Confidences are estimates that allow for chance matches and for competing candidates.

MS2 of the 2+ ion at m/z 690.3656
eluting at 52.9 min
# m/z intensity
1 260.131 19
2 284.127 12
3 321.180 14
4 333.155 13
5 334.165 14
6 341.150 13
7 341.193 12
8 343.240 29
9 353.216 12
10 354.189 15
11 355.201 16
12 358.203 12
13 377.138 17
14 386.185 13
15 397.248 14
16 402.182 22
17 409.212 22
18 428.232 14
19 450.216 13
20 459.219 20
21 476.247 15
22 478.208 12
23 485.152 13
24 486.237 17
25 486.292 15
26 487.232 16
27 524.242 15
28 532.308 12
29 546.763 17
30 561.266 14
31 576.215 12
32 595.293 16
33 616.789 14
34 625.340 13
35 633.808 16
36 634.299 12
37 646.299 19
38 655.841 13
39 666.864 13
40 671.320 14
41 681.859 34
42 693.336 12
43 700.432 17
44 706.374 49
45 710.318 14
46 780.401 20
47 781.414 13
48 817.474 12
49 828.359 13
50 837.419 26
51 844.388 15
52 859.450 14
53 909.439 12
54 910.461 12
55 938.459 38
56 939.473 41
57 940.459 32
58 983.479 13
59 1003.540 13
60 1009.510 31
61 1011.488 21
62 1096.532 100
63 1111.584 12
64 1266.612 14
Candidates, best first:
1. LGISATMLNASSSK, confident
Mods: none; Elemental formula: C57H102N16O21S; Monoisotopic mass: 1378.7126 Da; Precursor mass error: +2.9 ppm; Protein match: ATP-dependent DNA helicase Q1 (RECQL, P46063); Location: 154-167; Residues whose order the peaks leave open: G2-I3, L8-S11, S12-K14
Labelled peaks: 321.180 y3; 706.374 y7; 837.419 y8; 938.459 y9; 1009.510 y10; 1096.532 y11; 1266.612 y13; 353.216 b4-H2O; 681.859 prec-NH3^2+

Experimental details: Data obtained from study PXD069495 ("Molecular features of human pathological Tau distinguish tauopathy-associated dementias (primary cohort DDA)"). organism=Homo sapiens. Experimental condition: material: cerebral cortex; clinical group: Alzheimer disease; extract: sarkosyl-insoluble fraction. The protease here was trypsin. Recorded on timsTOF Pro.